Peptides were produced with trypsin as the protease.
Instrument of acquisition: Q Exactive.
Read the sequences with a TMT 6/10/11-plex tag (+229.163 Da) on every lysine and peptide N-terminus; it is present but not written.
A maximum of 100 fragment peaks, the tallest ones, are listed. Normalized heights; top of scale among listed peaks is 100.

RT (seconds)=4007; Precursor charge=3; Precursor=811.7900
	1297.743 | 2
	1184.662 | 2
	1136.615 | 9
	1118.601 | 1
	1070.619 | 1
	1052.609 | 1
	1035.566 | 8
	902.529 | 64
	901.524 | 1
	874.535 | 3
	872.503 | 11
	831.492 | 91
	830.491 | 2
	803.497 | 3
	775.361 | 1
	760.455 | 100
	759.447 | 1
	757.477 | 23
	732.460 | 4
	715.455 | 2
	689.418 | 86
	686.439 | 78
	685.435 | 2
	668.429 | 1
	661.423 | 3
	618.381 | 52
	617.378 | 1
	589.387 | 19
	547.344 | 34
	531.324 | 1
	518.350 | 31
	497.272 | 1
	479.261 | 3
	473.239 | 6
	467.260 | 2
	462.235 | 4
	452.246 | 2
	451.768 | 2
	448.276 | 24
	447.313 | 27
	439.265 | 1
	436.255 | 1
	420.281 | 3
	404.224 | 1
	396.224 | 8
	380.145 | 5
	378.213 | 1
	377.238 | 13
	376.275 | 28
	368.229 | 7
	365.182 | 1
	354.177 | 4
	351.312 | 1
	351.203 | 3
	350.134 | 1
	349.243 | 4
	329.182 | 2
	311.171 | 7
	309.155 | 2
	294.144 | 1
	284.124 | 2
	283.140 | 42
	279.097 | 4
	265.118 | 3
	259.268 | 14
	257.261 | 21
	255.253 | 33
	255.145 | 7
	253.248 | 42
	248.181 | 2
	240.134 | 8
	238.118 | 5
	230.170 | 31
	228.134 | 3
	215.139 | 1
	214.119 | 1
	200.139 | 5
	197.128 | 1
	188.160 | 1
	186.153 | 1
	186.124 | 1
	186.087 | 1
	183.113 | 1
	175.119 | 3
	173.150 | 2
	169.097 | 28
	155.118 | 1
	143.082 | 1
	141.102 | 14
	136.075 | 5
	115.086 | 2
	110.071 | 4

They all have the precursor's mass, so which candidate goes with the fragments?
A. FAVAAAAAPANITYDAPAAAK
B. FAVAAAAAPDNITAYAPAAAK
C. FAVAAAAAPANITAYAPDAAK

FAVAAAAAPANITYDAPAAAK, labeled A. Matched ions (b and y): 20 for A, 14 for B and 16 for C.

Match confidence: 99%
Peak labels: 115.09 -> int(AA-CO), 136.08 -> immonium Y, 141.10 -> int(AP-CO), 143.08 -> int(AA), 169.10 -> int(AP), 186.09 -> int(AN), 197.13 -> int(IT-H2O), 200.14 -> int(NI-CO), 214.12 -> int(AAA), 215.14 -> int(IT), 228.13 -> int(NI), 230.17 -> intact tag, 240.13 -> int(AAP), 265.12 -> int(TY), 279.10 -> int(YD), 283.14 -> int(PAN), 284.12 -> int(DAP), 311.17 -> int(AAAP), 329.18 -> int(NIT), 349.24 -> a1, 350.13 -> int(YDA), 354.18 -> int(APAN), 376.28 -> y1, 377.24 -> b1, 380.15 -> int(TYD), 396.22 -> int(PANI), 420.28 -> a2, 447.31 -> y2, 448.28 -> b2, 497.27 -> int(PANIT), 518.35 -> y3, 547.34 -> b3, 589.39 -> y4, 618.38 -> b4, 661.42 -> a5, 686.44 -> y5, 689.42 -> b5, 732.46 -> a6, 757.48 -> y6, 760.46 -> b6, 803.50 -> a7, 831.49 -> b7, 872.50 -> y7, 874.54 -> a8, 902.53 -> b8, 1035.57 -> y8, 1052.61 -> b10-H2O, 1070.62 -> b10, 1118.60 -> y9-H2O, 1136.62 -> y9, 1184.66 -> b11, 1297.74 -> b12